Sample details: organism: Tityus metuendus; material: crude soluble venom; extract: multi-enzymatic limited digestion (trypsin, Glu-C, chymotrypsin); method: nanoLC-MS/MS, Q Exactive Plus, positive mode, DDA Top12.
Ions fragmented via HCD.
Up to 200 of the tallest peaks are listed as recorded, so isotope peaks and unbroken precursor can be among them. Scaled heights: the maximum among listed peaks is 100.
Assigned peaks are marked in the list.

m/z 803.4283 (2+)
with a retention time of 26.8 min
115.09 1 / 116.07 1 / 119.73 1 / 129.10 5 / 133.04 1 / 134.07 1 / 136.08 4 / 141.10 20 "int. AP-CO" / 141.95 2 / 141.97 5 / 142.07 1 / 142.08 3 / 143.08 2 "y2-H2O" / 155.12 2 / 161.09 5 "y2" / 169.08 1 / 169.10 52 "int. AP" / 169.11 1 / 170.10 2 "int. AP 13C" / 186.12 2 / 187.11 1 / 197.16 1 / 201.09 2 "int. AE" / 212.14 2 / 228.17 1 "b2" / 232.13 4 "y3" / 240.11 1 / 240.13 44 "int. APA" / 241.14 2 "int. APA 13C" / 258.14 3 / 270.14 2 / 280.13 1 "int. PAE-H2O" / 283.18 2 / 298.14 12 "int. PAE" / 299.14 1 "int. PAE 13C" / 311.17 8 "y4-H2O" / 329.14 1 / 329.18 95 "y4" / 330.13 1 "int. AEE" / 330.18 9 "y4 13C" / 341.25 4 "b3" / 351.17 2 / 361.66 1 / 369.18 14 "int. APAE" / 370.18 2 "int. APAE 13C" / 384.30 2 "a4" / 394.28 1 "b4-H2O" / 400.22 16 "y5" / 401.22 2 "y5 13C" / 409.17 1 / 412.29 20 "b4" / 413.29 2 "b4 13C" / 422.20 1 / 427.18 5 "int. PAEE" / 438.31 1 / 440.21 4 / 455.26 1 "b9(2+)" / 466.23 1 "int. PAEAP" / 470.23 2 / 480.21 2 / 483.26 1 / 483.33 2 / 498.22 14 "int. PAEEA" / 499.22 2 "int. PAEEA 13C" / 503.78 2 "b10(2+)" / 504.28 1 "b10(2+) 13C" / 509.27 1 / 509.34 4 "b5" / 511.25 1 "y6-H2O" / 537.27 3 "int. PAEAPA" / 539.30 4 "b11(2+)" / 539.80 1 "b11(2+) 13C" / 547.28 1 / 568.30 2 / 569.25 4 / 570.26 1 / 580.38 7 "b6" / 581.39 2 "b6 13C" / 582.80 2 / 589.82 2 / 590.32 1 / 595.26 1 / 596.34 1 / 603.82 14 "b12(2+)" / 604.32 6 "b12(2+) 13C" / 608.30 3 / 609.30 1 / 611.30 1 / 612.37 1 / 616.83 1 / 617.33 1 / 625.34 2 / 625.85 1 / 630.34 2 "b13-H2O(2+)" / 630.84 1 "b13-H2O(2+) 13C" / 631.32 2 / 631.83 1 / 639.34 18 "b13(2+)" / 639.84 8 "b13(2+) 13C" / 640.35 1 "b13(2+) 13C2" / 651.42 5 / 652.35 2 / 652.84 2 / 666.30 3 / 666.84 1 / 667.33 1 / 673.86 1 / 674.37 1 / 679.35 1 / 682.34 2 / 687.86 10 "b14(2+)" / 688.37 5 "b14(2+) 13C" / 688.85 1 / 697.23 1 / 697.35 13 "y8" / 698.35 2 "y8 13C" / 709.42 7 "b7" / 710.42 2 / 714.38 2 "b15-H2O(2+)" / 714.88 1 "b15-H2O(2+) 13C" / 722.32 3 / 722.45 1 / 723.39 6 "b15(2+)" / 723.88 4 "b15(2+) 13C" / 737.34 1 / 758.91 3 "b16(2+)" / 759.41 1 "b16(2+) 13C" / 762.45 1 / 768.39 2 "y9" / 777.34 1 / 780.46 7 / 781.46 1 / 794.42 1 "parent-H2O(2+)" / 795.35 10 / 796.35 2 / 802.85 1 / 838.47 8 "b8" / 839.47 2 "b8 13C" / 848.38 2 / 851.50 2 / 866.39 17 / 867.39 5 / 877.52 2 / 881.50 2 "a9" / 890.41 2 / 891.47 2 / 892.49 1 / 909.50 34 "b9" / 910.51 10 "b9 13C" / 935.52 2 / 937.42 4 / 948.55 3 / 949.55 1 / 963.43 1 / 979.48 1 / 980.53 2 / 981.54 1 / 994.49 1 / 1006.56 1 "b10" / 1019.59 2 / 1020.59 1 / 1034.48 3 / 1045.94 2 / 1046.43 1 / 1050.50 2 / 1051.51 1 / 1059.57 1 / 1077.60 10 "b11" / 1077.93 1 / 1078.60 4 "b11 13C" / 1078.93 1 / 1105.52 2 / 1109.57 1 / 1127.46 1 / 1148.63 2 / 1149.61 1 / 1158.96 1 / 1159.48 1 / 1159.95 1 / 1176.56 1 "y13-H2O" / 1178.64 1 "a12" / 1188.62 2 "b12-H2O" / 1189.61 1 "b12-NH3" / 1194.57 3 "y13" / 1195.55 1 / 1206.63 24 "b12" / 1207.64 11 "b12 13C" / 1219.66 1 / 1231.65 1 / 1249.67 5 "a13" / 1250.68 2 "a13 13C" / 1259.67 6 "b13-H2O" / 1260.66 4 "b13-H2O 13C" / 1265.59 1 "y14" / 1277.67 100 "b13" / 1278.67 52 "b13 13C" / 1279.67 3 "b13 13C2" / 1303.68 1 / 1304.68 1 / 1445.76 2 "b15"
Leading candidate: KVLAPAEEAPAEAPAAA (confidence 0.99)
Modified residues: none
Molecular formula: C71H116N18O24
Theoretical neutral mass: 1604.8410 Da
Mass error: +0.7 ppm
Share of listed intensity explained: 79%
Cleavages seen: 15 of 16
Observed mass: 1604.842 Da